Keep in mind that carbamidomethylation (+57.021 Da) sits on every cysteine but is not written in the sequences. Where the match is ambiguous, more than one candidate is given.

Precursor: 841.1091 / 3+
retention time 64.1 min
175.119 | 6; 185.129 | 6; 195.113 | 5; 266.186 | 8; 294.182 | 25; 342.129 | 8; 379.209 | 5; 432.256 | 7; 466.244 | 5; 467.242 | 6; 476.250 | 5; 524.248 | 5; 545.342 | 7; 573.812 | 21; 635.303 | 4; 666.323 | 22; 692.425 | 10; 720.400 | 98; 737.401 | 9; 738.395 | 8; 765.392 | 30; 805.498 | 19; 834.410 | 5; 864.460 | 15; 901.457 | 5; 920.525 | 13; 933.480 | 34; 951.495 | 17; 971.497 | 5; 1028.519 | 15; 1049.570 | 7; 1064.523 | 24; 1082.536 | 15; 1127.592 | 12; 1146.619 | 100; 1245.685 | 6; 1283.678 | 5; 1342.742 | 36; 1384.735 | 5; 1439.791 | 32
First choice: LQHSAEVVSMPPVPEDLFLSAVR (firm)
Modifications: none; Chemical formula: C113H181N29O34S; Bonds covered: 16 of 22; Protein's organism: Gibberella zeae; Precursor neutral mass: 2520.305 Da
Peak labels:
175.119 | 6 <y1>; 185.129 | 6 <unassigned>; 195.113 | 5 <int(PP)>; 266.186 | 8 <unassigned>; 294.182 | 25 <int(PPV)>; 342.129 | 8 <int(PED)>; 379.209 | 5 <b3>; 432.256 | 7 <y4>; 466.244 | 5 <b4>; 467.242 | 6 <b9-H2O^2>; 476.250 | 5 <b9^2>; 524.248 | 5 <unassigned>; 545.342 | 7 <y5>; 573.812 | 21 <y10^2>; 635.303 | 4 <int(PPVPED)>; 666.323 | 22 <b6>; 692.425 | 10 <unassigned>; 720.400 | 98 <y13^2>; 737.401 | 9 <a7>; 738.395 | 8 <unassigned>; 765.392 | 30 <b7>; 805.498 | 19 <y7>; 834.410 | 5 <unassigned>; 864.460 | 15 <b8>; 901.457 | 5 <unassigned>; 920.525 | 13 <y8>; 933.480 | 34 <b9-H2O>; 951.495 | 17 <b9>; 971.497 | 5 <unassigned>; 1028.519 | 15 <unassigned>; 1049.570 | 7 <y9>; 1064.523 | 24 <b10-H2O>; 1082.536 | 15 <b10>; 1127.592 | 12 <unassigned>; 1146.619 | 100 <y10>; 1245.685 | 6 <y11>; 1283.678 | 5 <unassigned>; 1342.742 | 36 <y12>; 1384.735 | 5 <unassigned>; 1439.791 | 32 <y13>

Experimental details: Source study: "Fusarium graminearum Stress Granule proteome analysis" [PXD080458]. Source organism: Fusarium graminearum. Recorded for this sample: extract: stress granule-enriched fraction. Proteolysis was carried out with trypsin. Spectra were acquired on Q Exactive.